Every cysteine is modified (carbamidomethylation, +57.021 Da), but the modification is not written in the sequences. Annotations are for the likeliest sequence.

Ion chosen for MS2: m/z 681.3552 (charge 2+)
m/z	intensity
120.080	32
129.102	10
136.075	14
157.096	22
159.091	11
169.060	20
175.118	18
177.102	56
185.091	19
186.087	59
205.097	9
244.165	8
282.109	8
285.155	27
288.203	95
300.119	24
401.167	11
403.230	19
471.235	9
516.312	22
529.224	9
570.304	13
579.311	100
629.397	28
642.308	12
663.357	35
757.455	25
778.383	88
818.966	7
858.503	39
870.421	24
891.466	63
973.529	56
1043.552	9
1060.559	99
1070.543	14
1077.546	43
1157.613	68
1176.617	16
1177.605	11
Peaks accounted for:
  579.311 y10++
  1060.559 y9
  288.203 y2
  1157.613 y10
  177.102 a2
  973.529 y8
  858.503 y7
  120.080 immonium F
  629.397 y5
  757.455 y6
  300.119 int. PSD
  157.096 int. PS-CO
  516.312 y4
  403.230 y3
  185.091 int. PS
  175.118 y1
  570.304 y10-H2O++
  642.308 int. PSDTQL
  401.167 int. PSDT
  529.224 int. PSDTQ
  205.097 b2
  282.109 int. PSD-H2O
Putative peptide: GFPSDTQLLDLR (confidence 99%)
Mods: none
Chemical formula: C60H96N16O20
Precursor error: -2.1 ppm
Cleavages seen: 10 of 11
Protein's organism: Homo sapiens
Precursor neutral mass: 1360.696 Da
Order taken from the database: G1-F2

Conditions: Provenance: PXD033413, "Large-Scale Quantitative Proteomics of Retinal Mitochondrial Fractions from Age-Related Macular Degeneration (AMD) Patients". Origin (species): Homo sapiens. Conditions of this sample: material: retinal pigment epithelium, organelle-enriched fraction; clinical group: no AMD (Minnesota Grading System stage 1). The protease used was trypsin. The experiment used Orbitrap Fusion Lumos as its mass spectrometer.